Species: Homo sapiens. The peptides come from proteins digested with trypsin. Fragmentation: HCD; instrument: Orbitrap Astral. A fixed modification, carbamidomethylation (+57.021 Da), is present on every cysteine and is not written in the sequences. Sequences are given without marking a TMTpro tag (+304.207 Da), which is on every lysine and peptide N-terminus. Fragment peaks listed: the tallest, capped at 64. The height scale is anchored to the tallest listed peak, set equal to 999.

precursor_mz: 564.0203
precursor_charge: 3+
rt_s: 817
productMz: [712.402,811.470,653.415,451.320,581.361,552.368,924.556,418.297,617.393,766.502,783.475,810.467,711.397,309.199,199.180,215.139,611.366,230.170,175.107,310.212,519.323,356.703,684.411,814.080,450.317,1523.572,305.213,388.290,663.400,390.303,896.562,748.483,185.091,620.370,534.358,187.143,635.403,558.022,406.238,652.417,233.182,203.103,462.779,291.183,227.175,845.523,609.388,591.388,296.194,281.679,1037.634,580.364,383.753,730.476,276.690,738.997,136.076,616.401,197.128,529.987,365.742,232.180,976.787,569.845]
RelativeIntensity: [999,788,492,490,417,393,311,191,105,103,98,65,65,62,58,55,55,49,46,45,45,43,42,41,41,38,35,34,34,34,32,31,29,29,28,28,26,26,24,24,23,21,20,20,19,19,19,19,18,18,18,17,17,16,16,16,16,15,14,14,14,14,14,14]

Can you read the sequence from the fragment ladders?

Converting the precursor at m/z 564.0203 (3+) to neutral mass gives 1689.039 Da.

From a start of water plus a proton (19.018), the y ions read from the C-terminal end:
y1 451.320: +432.302 = K(+304.21)
y2 552.368: +101.048 = T
y3 653.415: +101.047 = T
y4 766.502: +113.087 = L/I
From the last y ion to the whole peptide (MH+): 923.54 = a gap (residues unknown)

Starting from a proton (1.007), the b series reads from the N-terminus:
b1 418.297: +417.290 = L/I with the terminal +304.21
b2 581.361: +163.064 = Y
b3 712.402: +131.041 = M
b4 811.470: +99.068 = V
b5 924.556: +113.086 = L/I
b6 1037.634: +113.078 = L/I
Last b -> MH+ - H2O (whole peptide): 634.40 = a gap (residues unknown)

We match the spectrum to LYMVLITTK, calculated mass 1689.040 Da. Caveat: nothing in these steps tells L from I.

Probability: 99%
What each peak is: 712.402 b3+, 811.470 b4+, 653.415 y3+, 451.320 y1+, 581.361 b2+, 552.368 y2+, 924.556 b5+, 418.297 b1+, 766.502 y4+, 783.475 a4+, 199.180 int(LI-CO), 215.139 int(IT), 175.107 int(TT-CO), 684.411 a3+, 305.213 cleaved tag, 390.303 a1+, 896.562 a5+, 748.483 y4-H2O+, 185.091 int(TT-H2O), 534.358 y2-H2O+, 187.143 int(IT-CO), 635.403 y3-H2O+, 558.022 p-H2O+++, 203.103 int(TT), 227.175 int(LI), 845.523 p++, 1037.634 b6+, 383.753 y4++, 276.690 y2++, 136.076 immonium Y, 197.128 int(IT-H2O)